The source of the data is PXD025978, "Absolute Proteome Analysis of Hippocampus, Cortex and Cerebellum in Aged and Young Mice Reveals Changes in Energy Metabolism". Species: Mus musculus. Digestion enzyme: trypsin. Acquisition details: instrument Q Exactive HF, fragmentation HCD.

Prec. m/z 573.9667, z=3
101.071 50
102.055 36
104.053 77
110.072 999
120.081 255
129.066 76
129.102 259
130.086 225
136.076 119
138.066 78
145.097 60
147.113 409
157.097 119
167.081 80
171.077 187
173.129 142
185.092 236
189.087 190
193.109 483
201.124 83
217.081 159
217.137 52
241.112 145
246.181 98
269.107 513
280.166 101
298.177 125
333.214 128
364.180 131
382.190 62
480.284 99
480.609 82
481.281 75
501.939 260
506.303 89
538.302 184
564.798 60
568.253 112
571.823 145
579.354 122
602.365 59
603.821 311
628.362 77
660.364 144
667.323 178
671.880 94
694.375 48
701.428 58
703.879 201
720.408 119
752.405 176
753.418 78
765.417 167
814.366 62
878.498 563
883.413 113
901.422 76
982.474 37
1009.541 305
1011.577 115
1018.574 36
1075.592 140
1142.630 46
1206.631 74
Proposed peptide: TDPSIMGGM(ox)IVRIGEK [confident]
Modified residues: oxidation on M9 | Molecular formula: C72H126N20O24S2 | Calculated monoisotopic mass: 1718.8695 Da | Error: +5.1 ppm | Matched intensity: 38% | Backbone bonds with an ion: 10 of 15 | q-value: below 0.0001 | Source protein: ATP synthase peripheral stalk subunit OSCP, mitochondrial (Atp5po, Q9DB20) | Protein positions: 177-192 | Residues the ladder does not order: T1-D2, M9-I10, R12-E15
Peak annotations:
y1+: 147.113
y5+: 602.365
y6+: 701.428
y8++: 481.281
y9+: 1018.574
y10+: 1075.592
y10++: 538.302
y11+: 1206.631
y11++: 603.821
y12++: 660.364
y13++: 703.879
y14++: 752.405
y14+++: 501.939
b2+: 217.081
y1-H2O+: 129.102
y1-NH3+: 130.086
y10-CH4SO++: 506.303
y11-CH4SO+: 1142.630
y11-CH4SO++: 571.823
y12-CH4SO++: 628.362
y13-CH4SO++: 671.880
y14-CH4SO++: 720.408
a2+: 189.087
internal PSI-H2O: 280.166
internal PSI: 298.177
imm(E): 102.055
imm(M): 104.053